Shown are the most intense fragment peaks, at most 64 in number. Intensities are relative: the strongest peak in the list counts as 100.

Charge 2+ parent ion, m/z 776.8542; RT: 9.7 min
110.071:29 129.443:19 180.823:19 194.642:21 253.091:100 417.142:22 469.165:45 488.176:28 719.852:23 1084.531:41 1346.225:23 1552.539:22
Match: DHSEPEPTTSPEVK
Match probability: 0.60
Other contenders: none close
Assigned peaks:
253.091	b_2
469.165	b_4
1084.531	y_10
110.071	imm H

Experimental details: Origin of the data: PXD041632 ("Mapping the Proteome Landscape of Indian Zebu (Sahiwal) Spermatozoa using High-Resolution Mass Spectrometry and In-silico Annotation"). The origin of the sample is Bos taurus. Experimental condition: strain: Sahiwal; material: spermatozoa. Protein cleavage by trypsin. Run on maXis.